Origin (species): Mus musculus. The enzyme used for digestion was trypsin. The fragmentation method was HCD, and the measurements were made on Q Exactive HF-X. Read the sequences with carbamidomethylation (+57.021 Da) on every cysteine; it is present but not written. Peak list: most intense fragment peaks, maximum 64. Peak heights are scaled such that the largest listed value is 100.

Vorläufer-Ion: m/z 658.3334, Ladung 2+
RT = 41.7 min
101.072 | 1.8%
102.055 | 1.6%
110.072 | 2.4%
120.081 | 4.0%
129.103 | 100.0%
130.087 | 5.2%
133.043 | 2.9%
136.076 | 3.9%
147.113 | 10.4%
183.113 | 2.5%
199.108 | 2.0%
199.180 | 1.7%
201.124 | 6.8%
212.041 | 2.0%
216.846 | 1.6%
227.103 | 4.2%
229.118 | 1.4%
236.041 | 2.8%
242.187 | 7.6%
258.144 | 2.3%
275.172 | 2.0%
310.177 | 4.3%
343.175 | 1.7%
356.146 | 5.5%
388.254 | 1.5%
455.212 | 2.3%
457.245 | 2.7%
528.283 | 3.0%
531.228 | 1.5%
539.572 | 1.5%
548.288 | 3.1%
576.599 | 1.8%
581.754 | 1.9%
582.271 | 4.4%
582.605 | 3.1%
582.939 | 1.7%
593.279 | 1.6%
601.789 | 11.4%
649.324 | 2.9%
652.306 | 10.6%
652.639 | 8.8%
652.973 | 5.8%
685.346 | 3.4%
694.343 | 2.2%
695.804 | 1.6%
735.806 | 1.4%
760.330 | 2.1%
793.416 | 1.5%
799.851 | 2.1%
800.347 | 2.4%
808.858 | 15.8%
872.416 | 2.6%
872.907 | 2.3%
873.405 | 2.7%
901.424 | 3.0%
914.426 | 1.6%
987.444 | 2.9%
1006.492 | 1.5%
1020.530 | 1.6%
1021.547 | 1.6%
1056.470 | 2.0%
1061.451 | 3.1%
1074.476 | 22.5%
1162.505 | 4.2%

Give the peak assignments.
imm. E at 102.055; imm. F at 120.081; y1-H2O at 129.103; y1-NH3 at 130.087; imm. Y at 136.076; y1 at 147.113; b2 at 242.187; y2 at 310.177; y3 at 457.245; y4 at 528.283; y10-NH3++ at 593.279; y10++ at 601.789; parent-H2O++ at 649.324; y7 at 872.416; y8 at 987.444; b9 at 1006.492; y9-H2O at 1056.470; y9 at 1074.476

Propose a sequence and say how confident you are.
LKSDNTEAFYK
How sure: 99%

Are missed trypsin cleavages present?
1 altogether: after K2.